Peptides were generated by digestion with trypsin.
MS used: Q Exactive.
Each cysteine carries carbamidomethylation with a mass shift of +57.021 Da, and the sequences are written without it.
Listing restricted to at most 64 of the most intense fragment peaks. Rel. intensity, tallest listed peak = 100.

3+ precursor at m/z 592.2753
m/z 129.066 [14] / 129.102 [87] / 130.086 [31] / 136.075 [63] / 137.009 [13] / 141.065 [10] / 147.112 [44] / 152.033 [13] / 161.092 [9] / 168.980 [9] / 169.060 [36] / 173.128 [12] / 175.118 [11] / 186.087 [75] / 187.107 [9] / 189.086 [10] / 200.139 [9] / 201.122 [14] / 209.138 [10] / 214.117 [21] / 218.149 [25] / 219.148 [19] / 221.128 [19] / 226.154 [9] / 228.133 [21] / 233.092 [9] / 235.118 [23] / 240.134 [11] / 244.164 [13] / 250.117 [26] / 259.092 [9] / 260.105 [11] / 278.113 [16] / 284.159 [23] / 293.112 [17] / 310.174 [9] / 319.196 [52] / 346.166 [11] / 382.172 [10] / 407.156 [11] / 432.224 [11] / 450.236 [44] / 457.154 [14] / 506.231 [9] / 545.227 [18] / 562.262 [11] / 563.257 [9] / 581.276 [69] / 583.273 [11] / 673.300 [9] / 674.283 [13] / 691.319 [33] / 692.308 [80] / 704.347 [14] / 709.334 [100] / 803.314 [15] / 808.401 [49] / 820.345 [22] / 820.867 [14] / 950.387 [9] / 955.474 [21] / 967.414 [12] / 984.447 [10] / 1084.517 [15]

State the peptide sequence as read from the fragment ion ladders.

Since the precursor at m/z 592.2753 has charge 3+, its neutral mass is 1773.804 Da.

Reading from the C-terminal end, the y series starts at water plus a proton (19.018):
y1 147.112: +128.094 = K
y2 218.149: +71.037 = A
y3 319.196: +101.047 = T
y4 450.236: +131.040 = M
y5 581.276: +131.040 = M
y6 709.334: +128.058 = Q
y7 808.401: +99.067 = V
y8 955.474: +147.073 = F
y9 1084.517: +129.043 = E
Subtracting the last y ion from MH+: 690.29 = a gap, not read here

Beginning at a proton (1.007), read the b ions from the N-terminus:
b2 186.087: +185.080 = maybe A + N, or G + Q; order not shown
b 562.262: +376.175 = a gap, not read here
b 820.345: +258.083 = tentatively E + E
b 967.414: +147.069 = F

Given the precursor mass, the b ion at 562.262 and the y ion at 1084.517 break bonds that are 129.04 apart: E

These steps get as far as [gap 185.080][gap 376.175]EEFVQMMTAK, leaving the gaps open.

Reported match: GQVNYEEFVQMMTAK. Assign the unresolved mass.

185.080 Da is GQ, whose residues add up to 185.080.
376.175 Da is VNY, whose residues add up to 376.175.
Peptide mass: 1773.807 Da (calculated).

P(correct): 0.99
Fragment assignments: 147.112 [y1 +K], 218.149 [y2 +A], 319.196 [y3 +T], 450.236 [y4 +M], 581.276 [y5 +M], 709.334 [y6 +Q], 808.401 [y7 +V], 955.474 [y8 +F], 1084.517 [y9 +E], 186.087 [b2 +GQ], 562.262 [b5 +VNY], 820.345 [b7 +EE], 967.414 [b8 +F], 129.102 [y1-H2O], 130.086 [y1-NH3], 200.139 [y2-H2O], 201.122 [y2-NH3], 432.224 [y4-H2O], 691.319 [y6-H2O], 692.308 [y6-NH3], 346.166 [y6-H2O^2], 169.060 [b2-NH3], 382.172 [b4-NH3], 545.227 [b5-NH3], 803.314 [b7-NH3], 950.387 [b8-NH3], 214.117 [internal VN], 228.133 [internal QV], 233.092 [internal MT], 250.117 [internal NY-CO], 259.092 [internal EE], 260.105 [internal QM], 278.113 [internal NY], 293.112 [internal YE], 407.156 [internal NYE], 136.075 [immonium Y]